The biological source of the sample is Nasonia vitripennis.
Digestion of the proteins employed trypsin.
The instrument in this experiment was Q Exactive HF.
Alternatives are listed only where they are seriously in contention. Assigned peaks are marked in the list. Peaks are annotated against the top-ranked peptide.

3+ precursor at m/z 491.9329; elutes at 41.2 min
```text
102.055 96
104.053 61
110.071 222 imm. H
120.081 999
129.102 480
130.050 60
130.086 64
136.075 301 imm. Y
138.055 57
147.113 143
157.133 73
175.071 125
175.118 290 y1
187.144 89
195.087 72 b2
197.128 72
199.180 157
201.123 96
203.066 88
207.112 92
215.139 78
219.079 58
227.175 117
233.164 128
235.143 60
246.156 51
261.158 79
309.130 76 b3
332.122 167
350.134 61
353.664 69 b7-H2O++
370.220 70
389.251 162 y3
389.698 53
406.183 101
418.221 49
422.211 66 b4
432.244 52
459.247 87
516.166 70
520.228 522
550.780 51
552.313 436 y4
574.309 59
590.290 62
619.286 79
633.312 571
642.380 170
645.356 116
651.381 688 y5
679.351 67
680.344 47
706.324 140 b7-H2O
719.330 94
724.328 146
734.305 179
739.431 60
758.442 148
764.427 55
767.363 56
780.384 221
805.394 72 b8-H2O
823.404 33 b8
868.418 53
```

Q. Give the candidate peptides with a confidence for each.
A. GHNITNSVVYTIR - 99%
Probably mixed in: DSFLNC(+57.02)AR, 2+, precursor 491.72. Ions: b2 203.066, y2 246.156, b3 350.134, y3 406.183, y4 520.228, y5 633.312, y6 780.384